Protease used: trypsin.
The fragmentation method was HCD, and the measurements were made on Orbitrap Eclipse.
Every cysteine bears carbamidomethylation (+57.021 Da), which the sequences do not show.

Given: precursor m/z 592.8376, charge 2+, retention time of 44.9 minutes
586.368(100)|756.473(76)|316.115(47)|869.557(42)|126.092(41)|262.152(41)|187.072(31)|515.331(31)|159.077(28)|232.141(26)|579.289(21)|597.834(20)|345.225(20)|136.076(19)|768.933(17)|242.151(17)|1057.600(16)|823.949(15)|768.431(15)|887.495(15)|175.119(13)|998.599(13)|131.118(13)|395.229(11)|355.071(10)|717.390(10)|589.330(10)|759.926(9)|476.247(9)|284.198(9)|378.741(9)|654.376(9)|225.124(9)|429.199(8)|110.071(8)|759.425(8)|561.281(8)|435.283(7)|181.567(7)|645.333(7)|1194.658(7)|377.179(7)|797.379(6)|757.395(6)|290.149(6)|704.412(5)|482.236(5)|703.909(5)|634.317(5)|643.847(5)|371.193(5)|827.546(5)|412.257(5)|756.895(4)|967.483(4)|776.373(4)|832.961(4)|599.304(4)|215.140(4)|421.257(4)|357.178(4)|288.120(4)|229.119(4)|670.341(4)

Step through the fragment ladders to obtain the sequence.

Since the precursor at m/z 592.8376 has charge 2+, its neutral mass is 1183.661 Da.

y ladder as read from the C-terminus, with water plus a proton (19.018) as the base:
y1 175.119: +156.101 = R
y2 232.141: +57.022 = G
y3 345.225: +113.084 = L/I
y 515.331: +170.106 = tentatively A + V, or G + L/I, order unknown
y 586.368: +71.037 = A
y 756.473: +170.105 = tentatively A + V, or G + L/I, order unknown
y 869.557: +113.084 = L/I
y 998.599: +129.042 = E
MH+ - last y ion: 186.07 = tentatively W, or A + D, or E + G, order unknown

b ions read from the N-terminal end; the starting point is a proton (1.007):
b 187.072: +186.065 = tentatively W, or A + D, or E + G, order unknown
b 316.115: +129.043 = E
b 429.199: +113.084 = L/I
b 599.304: +170.105 = tentatively A + V, or G + L/I, order unknown
b 670.341: +71.037 = A

That gives <gap 186.065>EL<gap 170.105>A<gap 170.106>LGR; these steps do not settle the rest. L = Leu or Ile.

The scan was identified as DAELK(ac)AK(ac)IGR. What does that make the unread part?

The gap of 186.065 is DA, calculated 186.064.
The gap of 170.105 is K(ac), calculated 170.106.
The gap of 170.106 is K(ac), calculated 170.106.
Calculated mass 1183.656 Da; observed 1183.661 Da.

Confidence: fairly confident, 90%
Peak labels: Imm-K(ac)-NH3 (126.092), a2 (159.077), y1 (175.119), b2 (187.072), y2 (232.141), K(ac)A internal (242.151), LK(ac) internal (284.198), a3 (288.120), b3 (316.115), y3 (345.225), y6++ (378.741), K(ac)AK(ac) internal (412.257), b4 (429.199), y7++ (435.283), y4 (515.331), y5 (586.368), b5 (599.304), b6 (670.341), y6 (756.473), y7 (869.557), y8 (998.599)